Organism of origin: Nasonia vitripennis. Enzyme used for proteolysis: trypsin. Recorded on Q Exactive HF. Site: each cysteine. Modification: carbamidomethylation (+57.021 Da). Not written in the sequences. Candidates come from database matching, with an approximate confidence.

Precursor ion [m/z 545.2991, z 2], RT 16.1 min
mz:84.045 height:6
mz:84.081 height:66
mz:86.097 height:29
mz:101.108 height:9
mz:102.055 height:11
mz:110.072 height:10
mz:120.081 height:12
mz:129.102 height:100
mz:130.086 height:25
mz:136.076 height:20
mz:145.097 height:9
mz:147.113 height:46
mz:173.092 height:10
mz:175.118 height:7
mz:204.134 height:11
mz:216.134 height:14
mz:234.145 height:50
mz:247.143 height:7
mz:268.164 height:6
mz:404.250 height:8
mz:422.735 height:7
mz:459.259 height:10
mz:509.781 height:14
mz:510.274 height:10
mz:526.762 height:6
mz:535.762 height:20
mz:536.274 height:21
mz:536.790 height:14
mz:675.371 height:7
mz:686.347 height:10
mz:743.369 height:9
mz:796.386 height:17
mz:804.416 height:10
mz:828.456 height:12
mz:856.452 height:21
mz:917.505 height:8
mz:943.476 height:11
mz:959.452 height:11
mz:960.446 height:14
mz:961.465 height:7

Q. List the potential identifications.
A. ATIERDGISK
Estimated probability: 0.99

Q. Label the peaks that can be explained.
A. immonium E-H2O = 84.045, immonium K-NH3 = 84.081, immonium L/I = 86.097, immonium K = 101.108, immonium E = 102.055, y1-H2O = 129.102, y1-NH3 = 130.086, a2 = 145.097, y1 = 147.113, b2 = 173.092, y2-H2O = 216.134, y2 = 234.145, b3-H2O = 268.164, y4 = 404.250, y8^2 = 459.259, y9^2 = 509.781, parent-NH3^2 = 536.790, y6 = 675.371, b6 = 686.347, b7 = 743.369, y7 = 804.416, a8 = 828.456, b8 = 856.452, y8 = 917.505, b9 = 943.476

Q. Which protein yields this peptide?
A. Aconitate hydratase, mitochondrial (A0A7M7IW42), residues 431 to 440.

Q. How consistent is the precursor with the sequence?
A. m/z (calc) = 545.2986; error = +1.0 ppm.

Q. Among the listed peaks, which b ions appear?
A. b2, b6, b7, b8 and b9.